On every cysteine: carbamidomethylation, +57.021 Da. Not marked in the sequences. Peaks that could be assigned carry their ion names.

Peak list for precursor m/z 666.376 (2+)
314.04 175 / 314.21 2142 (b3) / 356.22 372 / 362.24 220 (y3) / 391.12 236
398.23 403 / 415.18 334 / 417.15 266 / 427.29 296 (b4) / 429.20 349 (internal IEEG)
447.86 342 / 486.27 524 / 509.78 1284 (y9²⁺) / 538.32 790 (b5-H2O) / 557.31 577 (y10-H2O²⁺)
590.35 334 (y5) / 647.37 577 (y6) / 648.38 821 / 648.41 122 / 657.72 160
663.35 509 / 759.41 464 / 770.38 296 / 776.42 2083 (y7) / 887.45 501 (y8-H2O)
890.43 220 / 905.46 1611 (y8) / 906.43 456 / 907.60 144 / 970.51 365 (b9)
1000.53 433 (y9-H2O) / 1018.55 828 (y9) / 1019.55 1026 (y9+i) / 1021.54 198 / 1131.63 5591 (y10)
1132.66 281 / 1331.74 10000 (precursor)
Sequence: TVLIEEGEVSKK
Probability correct: 99%
Modifications: none | Explained intensity: 82% | From protein: Cyclic nucleotide-binding protein (BKM63_18095, A0A1J7C509) | Residues: 32-43 | Measured neutral mass: 1330.737 Da

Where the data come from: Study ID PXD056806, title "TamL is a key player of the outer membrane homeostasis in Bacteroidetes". This one is from Flavobacterium johnsoniae. Experimental condition: medium: CYE medium. The protein sample was treated with trypsin for digestion. Tandem mass spectra were obtained on timsTOF Pro.